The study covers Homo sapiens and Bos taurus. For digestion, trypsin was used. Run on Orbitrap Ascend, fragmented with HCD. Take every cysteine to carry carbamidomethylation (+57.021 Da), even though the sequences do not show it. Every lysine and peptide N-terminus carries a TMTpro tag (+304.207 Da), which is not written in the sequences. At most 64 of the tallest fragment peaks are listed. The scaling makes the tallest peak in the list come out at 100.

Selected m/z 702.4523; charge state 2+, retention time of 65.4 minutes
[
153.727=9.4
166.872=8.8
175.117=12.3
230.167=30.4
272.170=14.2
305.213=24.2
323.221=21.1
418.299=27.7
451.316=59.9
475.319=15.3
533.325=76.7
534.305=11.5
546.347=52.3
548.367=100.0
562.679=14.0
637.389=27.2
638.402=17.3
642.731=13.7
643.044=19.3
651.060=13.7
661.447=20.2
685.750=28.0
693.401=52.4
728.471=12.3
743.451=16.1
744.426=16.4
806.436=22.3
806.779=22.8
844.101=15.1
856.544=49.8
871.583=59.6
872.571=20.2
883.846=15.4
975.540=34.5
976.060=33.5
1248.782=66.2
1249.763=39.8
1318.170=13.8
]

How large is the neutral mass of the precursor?
1402.890 Da, where the mass equals 2 times (m/z − 1.00728).

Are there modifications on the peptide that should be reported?
None.

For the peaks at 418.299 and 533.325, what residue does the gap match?
A residue mass of 115.027, that of aspartate (D), matches the observed gap of 115.026.

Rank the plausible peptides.
IDPLLPK
Estimated confidence: 99%

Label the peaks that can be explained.
whole tag 305.213 | b1 418.299 | y1 451.316 | b2 533.325 | y2 548.367 | y3 661.447 | b4 743.451 | b5 856.544 | y5 871.583

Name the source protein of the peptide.
Large ribosomal subunit protein uL1m (MRPL1, Q9BYD6, Homo sapiens), residues 307 to 313.

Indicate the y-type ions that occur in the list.
y1, y2, y3 and y5.

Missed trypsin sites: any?
There are none.

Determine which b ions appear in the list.
b1, b2, b4 and b5.